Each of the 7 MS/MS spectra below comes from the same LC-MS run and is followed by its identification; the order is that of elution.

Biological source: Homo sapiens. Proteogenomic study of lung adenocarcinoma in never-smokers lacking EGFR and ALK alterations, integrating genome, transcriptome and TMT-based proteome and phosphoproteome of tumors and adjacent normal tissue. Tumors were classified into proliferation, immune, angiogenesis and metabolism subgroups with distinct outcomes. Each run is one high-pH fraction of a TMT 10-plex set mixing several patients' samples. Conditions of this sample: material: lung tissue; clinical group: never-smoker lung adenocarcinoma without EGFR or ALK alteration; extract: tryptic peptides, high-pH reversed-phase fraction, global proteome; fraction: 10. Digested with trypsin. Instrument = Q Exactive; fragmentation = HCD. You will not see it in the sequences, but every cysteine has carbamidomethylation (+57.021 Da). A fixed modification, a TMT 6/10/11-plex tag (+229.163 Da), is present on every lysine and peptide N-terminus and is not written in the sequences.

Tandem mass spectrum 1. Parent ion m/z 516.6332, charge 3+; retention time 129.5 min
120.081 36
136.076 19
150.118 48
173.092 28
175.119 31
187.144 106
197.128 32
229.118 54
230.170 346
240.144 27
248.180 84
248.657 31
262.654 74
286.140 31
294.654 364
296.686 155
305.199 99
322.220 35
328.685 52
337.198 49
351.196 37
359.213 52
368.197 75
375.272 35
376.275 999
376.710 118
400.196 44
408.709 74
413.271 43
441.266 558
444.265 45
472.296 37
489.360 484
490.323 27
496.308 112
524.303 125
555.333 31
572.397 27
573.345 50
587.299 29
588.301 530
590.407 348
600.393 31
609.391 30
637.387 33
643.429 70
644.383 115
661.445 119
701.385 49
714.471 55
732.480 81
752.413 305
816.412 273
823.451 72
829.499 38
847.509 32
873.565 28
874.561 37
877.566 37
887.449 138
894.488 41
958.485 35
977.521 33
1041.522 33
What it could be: {"PNM[Oxidation]IDAATLK": "99%"}
Elemental formula: C62[13C]8H120N14[15N]2O20S
Cleavages seen: 8 of 9
Source protein: Fibrinogen gamma chain (FGG, P02679)
Organism: Homo sapiens
Fragment annotation: 376.275 y1 +K, 489.360 y2 +L, 590.407 y3 +T, 661.445 y4 +A, 732.480 y5 +A, 847.509 y6 +D, 441.266 b2 +PN, 588.301 b3 +M[Oxidation], 701.385 b4 +I, 816.412 b5 +D, 887.449 b6 +A, 958.485 b7 +A, 572.397 y3-18, 643.429 y4-18, 322.220 y4-18(2+), 714.471 y5-18, 829.499 y6-18, 524.303 b3-64, 637.387 b4-64, 752.413 b5-64, 823.451 b6-64, 894.488 b7-64, 1041.522 b8-18, 413.271 a2, 173.092 internal AT, 229.118 internal ID, 230.170 tag ion

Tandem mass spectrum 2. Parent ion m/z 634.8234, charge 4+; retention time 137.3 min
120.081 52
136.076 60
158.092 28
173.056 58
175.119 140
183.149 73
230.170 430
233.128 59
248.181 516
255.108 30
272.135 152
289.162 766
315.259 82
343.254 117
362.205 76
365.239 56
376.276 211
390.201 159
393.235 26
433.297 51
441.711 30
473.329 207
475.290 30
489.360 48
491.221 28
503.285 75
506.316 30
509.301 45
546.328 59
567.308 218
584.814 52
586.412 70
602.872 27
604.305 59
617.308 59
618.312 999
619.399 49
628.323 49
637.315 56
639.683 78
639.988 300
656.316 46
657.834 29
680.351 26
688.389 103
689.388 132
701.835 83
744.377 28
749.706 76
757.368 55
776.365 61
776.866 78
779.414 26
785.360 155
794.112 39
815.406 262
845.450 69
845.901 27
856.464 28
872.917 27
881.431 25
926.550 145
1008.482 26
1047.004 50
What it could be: {"CIDPIRCEEPYLRISDNR with an M+1 precursor": "99%"}
Elemental formula: C104[13C]4H176N31[15N]O34S2
Cleavages seen: 10 of 17
Source protein: Fibulin-5 (FBLN5, Q9UBX5)
Organism: Homo sapiens
Fragment annotation: 175.119 y1 +R, 289.162 y2 +N, 491.221 y4 +SD, 604.305 y5 +I, 567.308 y9(2+), 776.365 y12(2+) +CEE, 639.988 y15(3+) +PIR, 390.201 b1 +C, 503.285 b2 +I, 618.312 b3 +D, 637.315 b8(2+), 701.835 b9(2+) +E, 749.706 b16(3+), 158.092 y1-17, 272.135 y2-17, 856.464 y7-17, 845.901 y13-17(2+), 1008.482 y16-17(2+), 362.205 a1, 475.290 a2, 656.316 internal PIRCE, 785.360 internal PIRCEE, 136.076 immonium Y, 230.170 tag ion, 776.866 y12(2+) M+1

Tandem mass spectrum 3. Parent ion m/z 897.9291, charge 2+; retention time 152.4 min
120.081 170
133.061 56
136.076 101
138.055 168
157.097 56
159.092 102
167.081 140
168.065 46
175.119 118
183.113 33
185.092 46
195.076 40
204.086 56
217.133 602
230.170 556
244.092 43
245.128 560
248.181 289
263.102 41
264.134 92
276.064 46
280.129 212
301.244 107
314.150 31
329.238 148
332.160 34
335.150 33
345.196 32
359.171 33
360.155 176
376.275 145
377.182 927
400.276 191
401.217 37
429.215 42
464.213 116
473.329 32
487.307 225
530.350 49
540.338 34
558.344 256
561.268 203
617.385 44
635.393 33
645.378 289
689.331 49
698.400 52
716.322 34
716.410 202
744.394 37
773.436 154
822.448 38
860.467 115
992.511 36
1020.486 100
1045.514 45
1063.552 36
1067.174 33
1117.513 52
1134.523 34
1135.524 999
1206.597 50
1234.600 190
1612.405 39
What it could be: {"VASASAGSCDVPSPFN": "99%"}
Elemental formula: C73[13C]4H120N19[15N]O27S
Cleavages seen: 14 of 15
Source protein: Drebrin (DBN1, Q16643)
Organism: Homo sapiens
Fragment annotation: 133.061 y1 +N, 280.129 y2 +F, 377.182 y3 +P, 464.213 y4 +S, 561.268 y5 +P, 329.238 b1 +V, 400.276 b2 +A, 487.307 b3 +S, 558.344 b4 +A, 645.378 b5 +S, 716.410 b6 +A, 773.436 b7 +G, 860.467 b8 +S, 1135.524 b10 +CD, 1234.600 b11 +V, 263.102 y2-17, 359.171 y3-18, 360.155 y3-17, 540.338 b4-18, 698.400 b6-18, 1117.513 b10-18, 301.244 a1, 530.350 a4, 617.385 a5, 1206.597 a11, 157.097 internal PS-28, 167.081 internal PS-18, 185.092 internal PS, 217.133 internal PF-28, 245.128 internal PF, 276.064 internal CD, 314.150 internal SPF-18, 332.160 internal SPF, 429.215 internal PSPF, 120.081 immonium F, 230.170 tag ion

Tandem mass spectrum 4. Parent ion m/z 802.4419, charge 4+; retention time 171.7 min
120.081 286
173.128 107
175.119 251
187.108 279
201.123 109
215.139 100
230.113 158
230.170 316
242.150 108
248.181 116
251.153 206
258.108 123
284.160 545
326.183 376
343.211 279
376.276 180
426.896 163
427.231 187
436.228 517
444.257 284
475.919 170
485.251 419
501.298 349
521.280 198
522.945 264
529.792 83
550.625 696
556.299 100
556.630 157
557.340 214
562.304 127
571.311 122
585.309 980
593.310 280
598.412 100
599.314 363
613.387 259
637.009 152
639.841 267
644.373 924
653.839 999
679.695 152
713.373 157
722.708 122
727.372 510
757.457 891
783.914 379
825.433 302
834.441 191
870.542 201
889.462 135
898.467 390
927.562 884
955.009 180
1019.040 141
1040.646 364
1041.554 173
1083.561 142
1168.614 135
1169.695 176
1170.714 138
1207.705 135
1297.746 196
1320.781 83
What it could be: {"RDPNVTEQHFLTQLQELGILSLTPAR with an M+1 precursor": "99%"}
Elemental formula: C139[13C]4H234N39[15N]O43
Cleavages seen: 19 of 25
Source protein: NEDD4-binding protein 1 (N4BP1, O75113)
Organism: Homo sapiens
Fragment annotation: 175.119 y1 +R, 343.211 y3 +PA, 444.257 y4 +T, 557.340 y5 +L, 644.373 y6 +S, 757.457 y7 +L, 870.542 y8 +I, 927.562 y9 +G, 1040.646 y10 +L, 1169.695 y11 +E, 1297.746 y12 +Q, 501.298 b2 +RD, 251.153 b2(2+), 1041.554 b7, 521.280 b7(2+), 585.309 b8(2+) +Q, 653.839 b9(2+) +H, 436.228 b9(3+), 727.372 b10(2+) +F, 485.251 b10(3+), 783.914 b11(2+) +L, 522.945 b11(3+), 834.441 b12(2+) +T, 556.630 b12(3+), 898.467 b13(2+) +Q, 599.314 b13(3+), 955.009 b14(2+) +L, 637.009 b14(3+), 1019.040 b15(2+) +Q, 679.695 b15(3+), 1083.561 b16(2+) +E, 722.708 b16(3+), 1168.614 b18(2+) +LG, 326.183 y3-17, 427.231 y4-17, 242.150 b2-18(2+), 825.433 b12-18(2+), 889.462 b13-18(2+), 173.128 internal VT-28, 201.123 internal VT, 215.139 internal LT, 230.113 internal TQ, 258.108 internal EQ, 120.081 immonium F, 230.170 tag ion

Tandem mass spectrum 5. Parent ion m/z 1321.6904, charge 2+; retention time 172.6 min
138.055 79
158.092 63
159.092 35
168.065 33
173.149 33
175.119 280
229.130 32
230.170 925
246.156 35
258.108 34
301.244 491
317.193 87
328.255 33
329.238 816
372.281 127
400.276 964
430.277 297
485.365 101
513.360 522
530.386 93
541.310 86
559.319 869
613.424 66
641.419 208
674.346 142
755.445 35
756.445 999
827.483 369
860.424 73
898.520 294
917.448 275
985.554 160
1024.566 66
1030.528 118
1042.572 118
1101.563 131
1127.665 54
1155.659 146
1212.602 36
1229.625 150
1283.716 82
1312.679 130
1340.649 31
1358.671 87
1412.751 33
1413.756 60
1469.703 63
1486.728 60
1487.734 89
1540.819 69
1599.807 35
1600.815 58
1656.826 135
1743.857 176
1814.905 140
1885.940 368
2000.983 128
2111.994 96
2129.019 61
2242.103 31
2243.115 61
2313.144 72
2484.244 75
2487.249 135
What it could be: {"VALQDAASGLQEQALGWDELAAR with an M+1 precursor": "99%"}
Elemental formula: C112[13C]4H186N31[15N]O38
Cleavages seen: 22 of 22
Source protein: Multimerin-2 (MMRN2, Q9H8L6)
Organism: Homo sapiens
Fragment annotation: 175.119 y1 +R, 246.156 y2 +A, 317.193 y3 +A, 430.277 y4 +L, 559.319 y5 +E, 674.346 y6 +D, 860.424 y7 +W, 917.448 y8 +G, 1030.528 y9 +L, 1101.563 y10 +A, 1229.625 y11 +Q, 1358.671 y12 +E, 1486.728 y13 +Q, 1599.807 y14 +L, 1656.826 y15 +G, 1743.857 y16 +S, 1814.905 y17 +A, 1885.940 y18 +A, 2000.983 y19 +D, 2129.019 y20 +Q, 2242.103 y21 +L, 2313.144 y22 +A, 329.238 b1 +V, 400.276 b2 +A, 513.360 b3 +L, 641.419 b4 +Q, 756.445 b5 +D, 827.483 b6 +A, 898.520 b7 +A, 985.554 b8 +S, 1042.572 b9 +G, 1155.659 b10 +L, 1283.716 b11 +Q, 1412.751 b12 +E, 1540.819 b13 +Q, 158.092 y1-17, 229.130 y2-17, 541.310 y5-18, 1212.602 y11-17, 1340.649 y12-18, 1469.703 y13-17, 2111.994 y20-17, 1024.566 b9-18, 301.244 a1, 372.281 a2, 485.365 a3, 613.424 a4, 1127.665 a10, 1312.679 prec-17(2+), 258.108 internal QE, 159.092 immonium W, 230.170 tag ion, 1413.756 b12 M+1, 1487.734 y13 M+1, 1600.815 y14 M+1, 2243.115 y21 M+1

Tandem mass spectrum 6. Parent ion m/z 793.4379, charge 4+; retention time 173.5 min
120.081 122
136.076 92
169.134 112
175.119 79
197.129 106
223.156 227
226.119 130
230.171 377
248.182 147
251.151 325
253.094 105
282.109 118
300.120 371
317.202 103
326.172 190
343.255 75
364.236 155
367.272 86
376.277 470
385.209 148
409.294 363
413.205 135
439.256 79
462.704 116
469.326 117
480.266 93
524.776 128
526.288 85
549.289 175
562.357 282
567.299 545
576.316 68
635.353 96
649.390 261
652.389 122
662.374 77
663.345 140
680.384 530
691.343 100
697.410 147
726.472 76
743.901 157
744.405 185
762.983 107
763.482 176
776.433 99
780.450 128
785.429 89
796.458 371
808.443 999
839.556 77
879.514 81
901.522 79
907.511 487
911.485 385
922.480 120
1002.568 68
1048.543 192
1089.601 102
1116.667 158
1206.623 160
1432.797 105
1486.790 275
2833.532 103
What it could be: {"SYSLQVPSDILHLPVELHDFSWK with an M+2 precursor": "99%"}
Elemental formula: C143[13C]8H228N32[15N]2O40
Cleavages seen: 16 of 22
Source protein: CUB domain-containing protein 1 (CDCP1, Q9H5V8)
Organism: Homo sapiens
Fragment annotation: 376.277 y1 +K, 562.357 y2 +W, 649.390 y3 +S, 796.458 y4 +F, 911.485 y5 +D, 1048.543 y6 +H, 524.776 y6(2+), 1486.790 y10, 743.901 y10(2+), 317.202 b1 +S, 480.266 b2 +Y, 567.299 b3 +S, 680.384 b4 +L, 808.443 b5 +Q, 907.511 b6 +V, 1206.623 b9 +PSD, 1432.797 b11 +IL, 785.429 b12(2+) +H, 549.289 b3-18, 662.374 b4-18, 652.389 a4, 780.450 a5, 879.514 a6, 169.134 internal VP-28, 197.129 internal VP, 223.156 internal LH-28, 251.151 internal LH, 253.094 internal HD, 282.109 internal PSD-18, 300.120 internal PSD, 326.172 internal PVE, 364.236 internal ILH, 413.205 internal PSDI, 439.256 internal LPVE, 526.288 internal PSDIL, 576.316 internal PVELH, 663.345 internal PSDILH, 691.343 internal PVELHD, 120.081 immonium F, 136.076 immonium Y, 230.171 tag ion, 744.405 y10(2+) M+1

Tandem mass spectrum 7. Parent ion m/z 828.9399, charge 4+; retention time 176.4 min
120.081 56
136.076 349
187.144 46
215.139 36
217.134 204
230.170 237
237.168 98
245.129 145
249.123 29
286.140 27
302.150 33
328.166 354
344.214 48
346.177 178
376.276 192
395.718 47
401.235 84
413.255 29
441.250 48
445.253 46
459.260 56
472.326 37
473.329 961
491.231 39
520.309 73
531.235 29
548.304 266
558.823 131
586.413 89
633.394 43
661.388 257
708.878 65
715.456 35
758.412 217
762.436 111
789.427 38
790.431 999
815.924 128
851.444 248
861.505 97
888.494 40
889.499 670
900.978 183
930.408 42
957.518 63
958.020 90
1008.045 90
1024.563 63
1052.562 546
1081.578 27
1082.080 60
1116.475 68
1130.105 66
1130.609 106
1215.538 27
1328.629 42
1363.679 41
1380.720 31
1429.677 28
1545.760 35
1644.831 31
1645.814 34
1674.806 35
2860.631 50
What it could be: {"NGFLEVYPFTLVADVNADRNMEIPK with an M+2 precursor": "90%"}
Elemental formula: C145[13C]8H238N34[15N]2O43S
Cleavages seen: 20 of 24
Source protein: Gamma-interferon-inducible protein 16 (IFI16, Q16666)
Organism: Homo sapiens
Fragment annotation: 376.276 y1 +K, 473.329 y2 +P, 237.168 y2(2+), 586.413 y3 +I, 715.456 y4 +E, 558.823 y7(2+) +RNM, 708.878 y10(2+) +NAD, 758.412 y11(2+) +V, 815.924 y12(2+) +D, 851.444 y13(2+) +A, 900.978 y14(2+) +V, 957.518 y15(2+) +L, 1008.045 y16(2+) +T, 1081.578 y17(2+) +F, 1130.105 y18(2+) +P, 344.214 b1 +N, 401.235 b2 +G, 548.304 b3 +F, 661.388 b4 +L, 790.431 b5 +E, 889.499 b6 +V, 1052.562 b7 +Y, 520.309 a3, 633.394 a4, 762.436 a5, 861.505 a6, 1024.563 a7, 187.144 internal TL-28, 215.139 internal TL, 217.134 internal PF-28, 245.129 internal PF, 249.123 internal FT, 286.140 internal VAD, 328.166 internal PFT-18, 346.177 internal PFT, 459.260 internal PFTL, 531.235 internal RNME, 120.081 immonium F, 136.076 immonium Y, 230.170 tag ion, 958.020 y15(2+) M+1, 1082.080 y17(2+) M+1, 1130.609 y18(2+) M+1